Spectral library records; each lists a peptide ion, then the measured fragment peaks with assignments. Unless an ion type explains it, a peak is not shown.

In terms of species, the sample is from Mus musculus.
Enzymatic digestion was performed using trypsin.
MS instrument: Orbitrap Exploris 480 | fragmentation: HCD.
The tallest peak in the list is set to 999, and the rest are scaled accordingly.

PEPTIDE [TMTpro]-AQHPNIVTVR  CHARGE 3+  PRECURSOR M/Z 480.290
158.093 71 (y1-NH3); 173.130 176 (internal VT-CO); 175.120 446 (y1); 184.109 87 (internal PN-CO); 200.141 47 (internal NI-CO); 201.125 78 (internal VT); 212.104 437 (internal PN); 228.136 33 (internal NI);
257.162 56 (y2-NH3); 274.189 51 (y2); 305.215 223 (intact tag); 321.190 96 (b3++); 325.189 170 (internal PNI); 348.258 58 (a1); 358.211 59 (y3-NH3); 375.237 263 (y3);
376.253 417 (b1); 424.258 48 (internal PNIV); 426.739 101 (b5++); 468.278 42 (y8++); 474.306 361 (y4); 476.318 144 (a2); 483.281 64 (b6++); 504.314 999 (b2);
587.391 351 (y5); 613.378 267 (a3); 641.373 276 (b3); 684.408 111 (y6-NH3); 701.434 578 (y6); 781.460 71 (y7-NH3); 798.488 999 (y7); 935.550 113 (y8);
1063.608 36 (y9)
Confidence: very strong

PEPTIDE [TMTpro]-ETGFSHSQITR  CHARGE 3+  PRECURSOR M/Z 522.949
120.081 672 (F immonium); 158.094 65 (y1-NH3); 175.120 291 (y1); 197.104 90 (internal SH-CO); 207.089 29 (internal SH-H2O); 215.141 18 (internal IT); 216.099 121 (internal SQ); 225.100 130 (internal SH);
259.142 86 (y2-NH3); 276.168 84 (y2); 294.122 16 (internal SHS-H2O); 305.216 58 (intact tag); 312.133 20 (internal SHS); 329.184 25 (internal SQI); 362.201 68 (y6-H2O++); 371.206 125 (y6++);
372.227 40 (y3-NH3); 389.253 93 (y3); 405.718 22 (y7-H2O++); 406.265 33 (a1); 414.723 46 (y7++); 430.233 14 (internal SQIT); 434.259 151 (b1); 482.250 23 (b6++);
499.301 24 (y4-H2O); 500.286 51 (y4-NH3); 516.765 27 (y9++); 516.945 41 (prec-H2O+++); 517.314 200 (y4); 525.766 48 (b7++); 535.309 98 (b2); 558.286 15 (y10-H2O++);
567.293 39 (y10++); 574.317 35 (b3-H2O); 580.791 51 (b8-H2O++); 586.335 45 (y5-H2O); 587.318 29 (y5-NH3); 589.796 34 (b8++); 592.330 527 (b3); 604.345 999 (y5);
711.404 199 (a4); 723.393 44 (y6-H2O); 739.399 285 (b4); 741.405 312 (y6); 798.438 91 (a5); 808.421 132 (b5-H2O); 810.427 52 (y7-H2O); 826.432 293 (b5);
828.437 240 (y7); 975.507 53 (y8); 1032.529 109 (y9); 1115.566 35 (y10-H2O); 1133.577 124 (y10)
Confidence: very strong

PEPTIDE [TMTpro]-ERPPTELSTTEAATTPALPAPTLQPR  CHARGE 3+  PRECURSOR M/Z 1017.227
141.103 131 (internal PA-CO); 169.098 271 (internal PA); 171.114 19 (internal PT-CO); 175.120 21 (y1); 199.109 41 (internal PT); 226.120 17 (internal QP); 255.147 33 (y2-NH3); 270.147 55 (internal TPA);
272.174 71 (y2); 282.183 80 (internal PAL); 356.214 57 (y6++); 400.233 23 (y3); 434.260 23 (b1); 440.255 55 (y8++); 480.285 16 (internal PAPTL); 507.785 31 (b6++);
513.319 27 (y4); 564.327 20 (b7++); 573.336 17 (b2-NH3); 590.362 46 (b2); 607.844 30 (b8++); 608.345 69 (internal PAPTLQ); 614.367 22 (y5); 649.362 19 (b9-H2O++);
658.368 53 (b9++); 694.393 28 (y6-NH3); 699.887 43 (b10-H2O++); 708.892 90 (b10++); 711.420 197 (y6); 764.409 69 (b11-H2O++); 773.414 434 (b11++); 782.458 65 (y7);
799.927 20 (b12-H2O++); 800.428 22 (b12-H2O++ 13C); 808.932 449 (b12++); 835.445 16 (b13-H2O++); 835.947 19 (b13-H2O++ 13C); 844.451 304 (b13++); 862.484 35 (y8-NH3); 879.510 999 (y8);
885.970 267 (b14-H2O++); 886.472 317 (b14-H2O++ 13C); 894.976 106 (b14++); 936.493 87 (b15-H2O++); 936.996 126 (b15-H2O++ 13C); 945.499 41 (b15++); 992.596 103 (y9); 997.537 17 (b6-NH3);
1014.562 32 (b6); 1029.546 23 (b17++); 1030.047 34 (b17++ 13C); 1063.634 90 (y10); 1127.647 24 (b7); 1143.662 21 (y11-NH3); 1160.687 807 (y11); 1214.680 23 (b8);
1261.736 113 (y12); 1287.732 19 (a9); 1315.728 18 (b9); 1362.785 124 (y13); 1416.777 17 (b10); 1433.824 59 (y14); 1434.826 61 (y14 13C); 1504.865 36 (y15);
1505.868 37 (y15 13C); 1517.826 20 (a11); 1518.827 20 (a11 13C); 1545.820 52 (b11); 1616.857 30 (b12); 1659.902 34 (a13); 1687.896 34 (b13); 1861.997 32 (a15);
1889.994 17 (b15); 1890.994 24 (b15 13C)
Confidence: very strong